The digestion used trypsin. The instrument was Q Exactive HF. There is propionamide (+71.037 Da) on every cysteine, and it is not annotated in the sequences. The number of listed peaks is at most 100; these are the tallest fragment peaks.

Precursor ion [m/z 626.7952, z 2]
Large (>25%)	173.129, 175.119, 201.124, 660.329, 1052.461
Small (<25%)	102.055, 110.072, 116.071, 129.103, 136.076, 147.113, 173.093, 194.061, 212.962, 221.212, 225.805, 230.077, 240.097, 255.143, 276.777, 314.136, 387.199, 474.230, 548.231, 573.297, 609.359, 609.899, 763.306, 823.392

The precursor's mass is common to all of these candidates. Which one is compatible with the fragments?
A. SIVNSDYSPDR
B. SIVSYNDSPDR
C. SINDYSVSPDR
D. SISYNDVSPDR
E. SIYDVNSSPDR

Option C: SINDYSVSPDR. Tally of matched b and y ions: 5 for A, 5 for B, 8 for C, 6 for D and 5 for E.

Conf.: 99%
Fragment ions:
136.076  immonium Y
173.129  a2+
175.119  y1+
201.124  b2+
230.077  internal ND
387.199  y3+
474.230  y4+
573.297  y5+
660.329  y6+
823.392  y7+
1052.461  y9+